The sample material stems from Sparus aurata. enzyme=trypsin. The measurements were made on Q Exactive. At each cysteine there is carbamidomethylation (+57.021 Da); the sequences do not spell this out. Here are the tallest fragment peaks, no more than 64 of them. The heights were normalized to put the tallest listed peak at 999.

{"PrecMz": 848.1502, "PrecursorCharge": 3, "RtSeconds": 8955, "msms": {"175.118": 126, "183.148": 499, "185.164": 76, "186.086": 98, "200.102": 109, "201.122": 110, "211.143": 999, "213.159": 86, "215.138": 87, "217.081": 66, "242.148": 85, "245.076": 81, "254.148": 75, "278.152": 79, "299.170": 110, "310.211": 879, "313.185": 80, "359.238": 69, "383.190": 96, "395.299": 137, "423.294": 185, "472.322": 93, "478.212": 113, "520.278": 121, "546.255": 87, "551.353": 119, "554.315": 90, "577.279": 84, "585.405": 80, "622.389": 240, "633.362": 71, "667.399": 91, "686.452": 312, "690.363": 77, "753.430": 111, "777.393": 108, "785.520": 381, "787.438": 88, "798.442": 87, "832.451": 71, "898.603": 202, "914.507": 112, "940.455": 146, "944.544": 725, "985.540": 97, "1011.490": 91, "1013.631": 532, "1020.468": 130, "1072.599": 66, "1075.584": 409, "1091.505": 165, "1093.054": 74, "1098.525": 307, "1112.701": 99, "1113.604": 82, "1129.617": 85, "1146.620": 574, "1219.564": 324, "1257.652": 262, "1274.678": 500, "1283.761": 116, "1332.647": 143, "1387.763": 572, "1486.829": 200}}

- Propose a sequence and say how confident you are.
  QGITPLHLAAQEGNVDIVTLLLAR [secure, 99%]

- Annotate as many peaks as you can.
  175.118 (y1 +R); 359.238 (y3 +LA); 472.322 (y4 +L); 585.405 (y5 +L); 686.452 (y6 +T); 785.520 (y7 +V); 898.603 (y8 +I); 1013.631 (y9 +D); 1112.701 (y10 +V); 1283.761 (y12 +GN); 186.086 (b2 +QG); 299.170 (b3 +I); 383.190 (b4-NH3); 914.507 (b9-NH3); 985.540 (b10-NH3); 1113.604 (b11-NH3)